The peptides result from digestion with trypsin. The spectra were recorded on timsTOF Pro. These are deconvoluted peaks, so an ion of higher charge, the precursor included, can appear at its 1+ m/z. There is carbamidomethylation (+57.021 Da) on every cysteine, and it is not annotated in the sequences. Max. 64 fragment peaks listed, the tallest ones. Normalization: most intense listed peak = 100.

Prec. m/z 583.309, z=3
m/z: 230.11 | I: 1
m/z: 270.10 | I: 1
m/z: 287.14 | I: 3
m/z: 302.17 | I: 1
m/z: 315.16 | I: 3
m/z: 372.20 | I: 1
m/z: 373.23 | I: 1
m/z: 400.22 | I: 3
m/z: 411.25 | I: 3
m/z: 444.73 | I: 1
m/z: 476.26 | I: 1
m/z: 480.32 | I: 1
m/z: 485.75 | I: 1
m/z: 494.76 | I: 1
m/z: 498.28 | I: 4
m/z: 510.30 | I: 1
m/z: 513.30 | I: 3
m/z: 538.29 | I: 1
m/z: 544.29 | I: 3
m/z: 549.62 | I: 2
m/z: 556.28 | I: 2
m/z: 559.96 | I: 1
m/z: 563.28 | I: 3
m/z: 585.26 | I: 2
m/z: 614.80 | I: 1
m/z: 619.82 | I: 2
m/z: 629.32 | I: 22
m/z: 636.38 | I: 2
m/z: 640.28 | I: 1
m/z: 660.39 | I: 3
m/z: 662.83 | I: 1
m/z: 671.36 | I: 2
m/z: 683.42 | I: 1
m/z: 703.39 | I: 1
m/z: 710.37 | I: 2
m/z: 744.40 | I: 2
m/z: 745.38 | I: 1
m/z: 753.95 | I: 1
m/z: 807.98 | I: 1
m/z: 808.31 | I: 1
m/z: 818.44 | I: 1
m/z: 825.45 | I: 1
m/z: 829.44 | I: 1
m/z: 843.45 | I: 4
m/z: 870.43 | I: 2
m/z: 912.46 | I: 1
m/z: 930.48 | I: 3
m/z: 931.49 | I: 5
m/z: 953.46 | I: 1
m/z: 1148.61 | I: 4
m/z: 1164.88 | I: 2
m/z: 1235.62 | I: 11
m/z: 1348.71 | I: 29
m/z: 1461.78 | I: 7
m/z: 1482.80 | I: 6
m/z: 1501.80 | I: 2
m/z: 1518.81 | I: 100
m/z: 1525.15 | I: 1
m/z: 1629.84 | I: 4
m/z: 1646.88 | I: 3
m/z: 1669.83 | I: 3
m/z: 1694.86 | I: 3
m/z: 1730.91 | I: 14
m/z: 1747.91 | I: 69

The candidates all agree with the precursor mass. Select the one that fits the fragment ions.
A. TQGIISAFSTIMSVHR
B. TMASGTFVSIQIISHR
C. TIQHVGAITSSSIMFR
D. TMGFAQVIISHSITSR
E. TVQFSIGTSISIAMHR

It is A, TQGIISAFSTIMSVHR.

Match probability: 99%
Explained peaks: b2 = 230.11, b3-NH3 = 270.10, b3 = 287.14, y5 2+ = 315.16, b4 = 400.22, y3 = 411.25, y4 = 498.28, b5 = 513.30, y15 3+ = 549.62, y5 = 629.32, b7 = 671.36, b8 = 818.44, y7-H2O = 825.45, y7 = 843.45, y8-H2O = 912.46, y8 = 930.48, y11 = 1235.62, y12 = 1348.71, y13 = 1461.78, y14-NH3 = 1501.80, y14 = 1518.81, y15-NH3 = 1629.84, y15 = 1646.88, prec = 1747.91